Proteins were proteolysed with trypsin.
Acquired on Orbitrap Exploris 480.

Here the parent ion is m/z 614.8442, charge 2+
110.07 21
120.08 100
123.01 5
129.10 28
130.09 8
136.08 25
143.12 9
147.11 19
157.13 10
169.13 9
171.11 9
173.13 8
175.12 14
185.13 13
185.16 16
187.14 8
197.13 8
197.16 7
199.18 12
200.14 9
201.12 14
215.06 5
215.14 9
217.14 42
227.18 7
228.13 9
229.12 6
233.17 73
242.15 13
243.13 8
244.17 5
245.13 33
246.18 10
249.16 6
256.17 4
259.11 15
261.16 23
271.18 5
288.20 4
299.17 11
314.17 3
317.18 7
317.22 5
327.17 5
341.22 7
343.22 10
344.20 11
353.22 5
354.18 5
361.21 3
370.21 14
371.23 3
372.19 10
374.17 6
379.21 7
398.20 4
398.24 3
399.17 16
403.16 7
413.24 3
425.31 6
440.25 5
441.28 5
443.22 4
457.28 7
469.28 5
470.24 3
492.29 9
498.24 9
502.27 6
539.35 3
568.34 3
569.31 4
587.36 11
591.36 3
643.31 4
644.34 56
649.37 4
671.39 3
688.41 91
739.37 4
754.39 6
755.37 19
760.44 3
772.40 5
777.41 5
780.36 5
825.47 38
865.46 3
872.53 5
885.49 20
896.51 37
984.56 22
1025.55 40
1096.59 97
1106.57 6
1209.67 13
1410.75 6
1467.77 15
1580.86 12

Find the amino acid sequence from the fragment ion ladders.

The neutral mass is 1227.674 Da for the 2+ precursor at m/z 614.8442.

y ladder, read from the C-terminal end, beginning with water plus a proton (19.018):
y1 147.11: +128.09 = K
y2 246.18: +99.07 = V
y3 361.21: +115.03 = D
y5 644.34: +283.13 = a gap consistent with P + W
y6 772.40: +128.06 = Q
y7 885.49: +113.09 = L/I
y8 984.56: +99.07 = V
The last y ion falls 244.12 short of MH+, which corresponds to a gap consistent with F + P, or L/I + M

b ladder from the N-terminus, baseline proton = 1.007:
b2 245.13: +244.12 = a gap consistent with F + P, or L/I + M
b3 344.20: +99.07 = V

Combined: {244.12}VLQ{283.13}DVK. These steps give only the mass of each gap. L is written for L/I.

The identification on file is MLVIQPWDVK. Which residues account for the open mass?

244.12: ML, 244.125 by calculation
283.13: PW, 283.132 by calculation
Total: 1227.669 Da calculated, 1227.674 Da from the precursor.

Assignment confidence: 99%
Peak assignments: y1+ (147.11); y2+ (246.18); y3+ (361.21); y5+ (644.34); y6+ (772.40); y7+ (885.49); y8+ (984.56); b2+ (245.13); b3+ (344.20); y1-H2O+ (129.10); y1-NH3+ (130.09); y6-H2O+ (754.39); y6-NH3+ (755.37); a2+ (217.14)